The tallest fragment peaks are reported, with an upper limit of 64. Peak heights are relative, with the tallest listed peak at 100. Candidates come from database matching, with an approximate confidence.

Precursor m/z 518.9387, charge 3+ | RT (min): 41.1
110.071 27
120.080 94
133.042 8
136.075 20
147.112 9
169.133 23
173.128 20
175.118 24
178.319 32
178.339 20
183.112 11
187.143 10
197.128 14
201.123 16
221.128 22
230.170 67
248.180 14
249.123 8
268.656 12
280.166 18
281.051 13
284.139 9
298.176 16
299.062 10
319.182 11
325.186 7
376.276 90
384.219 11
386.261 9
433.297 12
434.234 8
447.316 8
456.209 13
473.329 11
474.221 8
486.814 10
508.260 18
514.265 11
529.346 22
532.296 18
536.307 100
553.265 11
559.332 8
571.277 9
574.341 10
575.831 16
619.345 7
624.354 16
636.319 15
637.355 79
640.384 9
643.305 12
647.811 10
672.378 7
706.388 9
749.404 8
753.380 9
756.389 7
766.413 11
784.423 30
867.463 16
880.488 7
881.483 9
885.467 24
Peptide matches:
1. VTEGSPVTFTC[+57.0215]K[+229.1629] [0.99]
Explained intensity: 63%
Bonds covered: 8 of 11
Protein match: Myopalladin (MYPN, Q86TC9)
Annotated peaks: 120.080 [imm. F], 133.042 [imm. C(cam)], 169.133 [PV-CO internal], 173.128 [a2], 183.112 [b2-H2O], 197.128 [PV internal], 201.123 [b2], 221.128 [TF-CO internal], 230.170 [tag ion], 249.123 [TF internal], 268.656 [y2^2+], 280.166 [PVT-H2O internal], 298.176 [PVT internal], 319.182 [y3^2+], 376.276 [y1], 434.234 [y5-H2O^2+], 456.209 [b5-H2O], 474.221 [b5], 532.296 [y7-H2O^2+], 536.307 [y2], 553.265 [b6-H2O], 571.277 [b6], 619.345 [y3-H2O], 637.355 [y3], 753.380 [b8-H2O], 766.413 [y4-H2O], 784.423 [y4], 867.463 [y5-H2O], 885.467 [y5]

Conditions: Sample from Homo sapiens. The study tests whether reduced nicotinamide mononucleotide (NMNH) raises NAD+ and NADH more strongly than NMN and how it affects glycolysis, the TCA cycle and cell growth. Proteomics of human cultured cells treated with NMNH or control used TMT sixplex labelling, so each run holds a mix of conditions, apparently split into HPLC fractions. The sample: material: cultured cells. The proteins were cleaved with trypsin. These are HCD spectra acquired on Orbitrap Fusion Lumos.